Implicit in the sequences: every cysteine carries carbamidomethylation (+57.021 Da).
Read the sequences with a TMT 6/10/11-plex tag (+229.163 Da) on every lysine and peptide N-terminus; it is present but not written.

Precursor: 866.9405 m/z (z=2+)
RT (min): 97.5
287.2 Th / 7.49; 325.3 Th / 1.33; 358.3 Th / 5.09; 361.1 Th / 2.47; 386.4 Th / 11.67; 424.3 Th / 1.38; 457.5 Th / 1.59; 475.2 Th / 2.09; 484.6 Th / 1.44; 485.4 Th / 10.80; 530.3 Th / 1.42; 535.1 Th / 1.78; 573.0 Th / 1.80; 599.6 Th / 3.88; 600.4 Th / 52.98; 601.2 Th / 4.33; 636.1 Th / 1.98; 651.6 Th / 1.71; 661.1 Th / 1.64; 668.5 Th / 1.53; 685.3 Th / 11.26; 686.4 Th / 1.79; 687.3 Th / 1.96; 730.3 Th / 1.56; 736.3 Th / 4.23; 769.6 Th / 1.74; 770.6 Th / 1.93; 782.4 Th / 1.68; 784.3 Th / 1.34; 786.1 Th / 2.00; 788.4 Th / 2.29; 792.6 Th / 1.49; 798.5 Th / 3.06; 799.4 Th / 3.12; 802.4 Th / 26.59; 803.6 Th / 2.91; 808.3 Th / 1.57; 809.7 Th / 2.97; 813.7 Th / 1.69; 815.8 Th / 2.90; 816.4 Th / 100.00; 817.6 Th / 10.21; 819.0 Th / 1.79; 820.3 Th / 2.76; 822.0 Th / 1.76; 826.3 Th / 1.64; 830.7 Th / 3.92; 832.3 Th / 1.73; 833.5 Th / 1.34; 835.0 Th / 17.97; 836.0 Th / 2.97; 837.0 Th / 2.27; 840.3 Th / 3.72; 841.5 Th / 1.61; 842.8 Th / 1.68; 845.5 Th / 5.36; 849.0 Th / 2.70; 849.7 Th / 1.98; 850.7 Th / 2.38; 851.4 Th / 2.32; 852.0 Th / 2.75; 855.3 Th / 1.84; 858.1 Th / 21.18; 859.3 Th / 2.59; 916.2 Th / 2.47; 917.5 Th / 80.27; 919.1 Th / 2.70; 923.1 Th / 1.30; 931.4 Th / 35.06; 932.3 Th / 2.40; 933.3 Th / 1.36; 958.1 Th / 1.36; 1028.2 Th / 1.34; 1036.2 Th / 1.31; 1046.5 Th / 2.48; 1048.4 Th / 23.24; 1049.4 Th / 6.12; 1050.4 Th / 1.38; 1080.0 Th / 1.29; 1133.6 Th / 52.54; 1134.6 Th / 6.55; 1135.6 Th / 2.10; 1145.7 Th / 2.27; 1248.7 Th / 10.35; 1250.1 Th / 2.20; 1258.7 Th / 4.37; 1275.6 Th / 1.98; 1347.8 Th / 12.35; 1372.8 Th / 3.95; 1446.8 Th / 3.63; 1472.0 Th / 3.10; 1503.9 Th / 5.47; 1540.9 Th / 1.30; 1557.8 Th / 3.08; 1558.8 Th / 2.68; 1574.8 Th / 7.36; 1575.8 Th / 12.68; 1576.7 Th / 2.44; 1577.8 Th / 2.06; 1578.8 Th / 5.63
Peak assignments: y3 +VSR at 361.1; y4 +N at 475.2; y6 +PL at 685.3; y7 +M at 816.4; y8 +D at 931.4; y9 +D at 1046.5; y10 +S at 1133.6; y11 +D at 1248.7; y12 +V at 1347.8; y13 +V at 1446.8; b1 +G at 287.2; b2 +V at 386.4; b3 +V at 485.4; b4 +D at 600.4; b6 +SD at 802.4; b7 +D at 917.5; b8 +M at 1048.4; b9 +P at 1145.7; b10 +L at 1258.7; b11 +N at 1372.8; b12 +V at 1472.0; y7-H2O at 798.5; y7-NH3 at 799.4; a2 at 358.3; precursor-H2O(2+) at 858.1; b4 M+1 at 601.2; y6 M+1 at 686.4; b6 M+1 at 803.6; y7 M+1 at 817.6; y8 M+1 at 932.3; b8 M+1 at 1049.4; y10 M+1 at 1134.6
Proposed sequence: GVVDSDDMPLNVSR (0.99)
PTMs: only the fixed ones; Elemental formula: C69[13C]4H122N19[15N]O26S; Error: +0.0 ppm; Share of listed intensity explained: 74%; Backbone bonds with an ion: 12 of 13; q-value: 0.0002; From protein: Endoplasmin (PAPYR_2601, A0ABQ8UPP2); Species: Paratrimastix pyriformis; Measured neutral mass: 1731.866 Da; Order not fixed by the main ion series: S13-R14

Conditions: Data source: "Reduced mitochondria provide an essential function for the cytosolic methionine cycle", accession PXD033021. In terms of species, the sample is from Paratrimastix pyriformis. The sample: material: cells; tmt channels: differential centrifugation subcellular fractions (LOPIT). Protease used: trypsin. Fragmentation by CID; spectra measured on Orbitrap Fusion. Fragment tolerance: 0.5 m/z.